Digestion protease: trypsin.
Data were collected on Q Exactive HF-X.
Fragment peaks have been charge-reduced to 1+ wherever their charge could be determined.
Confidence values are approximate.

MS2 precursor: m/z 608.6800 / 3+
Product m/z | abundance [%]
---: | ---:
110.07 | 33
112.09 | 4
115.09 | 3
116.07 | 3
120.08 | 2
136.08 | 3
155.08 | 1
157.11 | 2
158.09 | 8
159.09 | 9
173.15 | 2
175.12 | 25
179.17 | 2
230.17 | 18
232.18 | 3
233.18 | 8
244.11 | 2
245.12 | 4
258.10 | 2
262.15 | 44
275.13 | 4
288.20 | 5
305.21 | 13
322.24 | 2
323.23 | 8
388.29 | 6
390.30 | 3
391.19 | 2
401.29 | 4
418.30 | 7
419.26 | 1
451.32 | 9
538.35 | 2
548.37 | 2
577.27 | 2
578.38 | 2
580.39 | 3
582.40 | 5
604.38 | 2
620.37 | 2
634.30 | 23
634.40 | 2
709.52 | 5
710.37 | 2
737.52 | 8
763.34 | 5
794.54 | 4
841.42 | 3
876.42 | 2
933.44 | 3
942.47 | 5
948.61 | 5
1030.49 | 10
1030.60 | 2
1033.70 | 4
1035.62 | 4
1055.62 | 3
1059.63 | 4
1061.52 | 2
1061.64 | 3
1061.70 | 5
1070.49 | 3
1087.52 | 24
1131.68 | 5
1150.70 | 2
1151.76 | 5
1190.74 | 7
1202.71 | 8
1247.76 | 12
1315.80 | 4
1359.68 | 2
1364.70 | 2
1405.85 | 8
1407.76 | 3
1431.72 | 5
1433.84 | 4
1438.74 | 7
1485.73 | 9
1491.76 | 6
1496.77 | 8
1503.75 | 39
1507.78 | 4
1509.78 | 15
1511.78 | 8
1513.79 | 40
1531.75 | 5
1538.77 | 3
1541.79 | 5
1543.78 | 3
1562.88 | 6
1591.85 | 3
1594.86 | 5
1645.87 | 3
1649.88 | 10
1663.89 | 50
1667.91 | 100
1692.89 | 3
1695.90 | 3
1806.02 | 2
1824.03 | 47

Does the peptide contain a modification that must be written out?
Yep: a TMTpro tag on the N-terminus and a TMTpro tag on K1.

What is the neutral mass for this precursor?
1823.018 Da, which is the difference m/z − 1.00728 multiplied by 3.

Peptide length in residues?
It has 11 residues.

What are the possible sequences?
(+304.21)-K(+304.21)GPGLEGWESR (0.99)

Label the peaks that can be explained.
112.09 [imm. R-NH3], 157.11 [y1-H2O], 158.09 [y1-NH3], 159.09 [imm. W], 175.12 [y1], 245.12 [y2-NH3], 262.15 [y2], 305.21 [cleaved tag], 391.19 [y3], 577.27 [y4], 634.30 [y5], 709.52 [a1], 737.52 [b1], 763.34 [y6], 794.54 [b2], 876.42 [y7], 933.44 [y8], 948.61 [b4], 1030.49 [y9], 1033.70 [a5], 1061.70 [b5], 1070.49 [y10-NH3], 1087.52 [y10], 1190.74 [b6], 1247.76 [b7], 1405.85 [a8], 1433.84 [b8], 1562.88 [b9], 1824.03 [precursor]

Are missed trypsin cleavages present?
1 left uncut: after K1.

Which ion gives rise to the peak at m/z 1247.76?
Peak at m/z 1247.76, assigned b7: the first 7 residues (KGPGLEG), charge 1+.

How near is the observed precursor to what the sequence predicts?
We calculate m/z 608.6802, so the error is -0.3 ppm.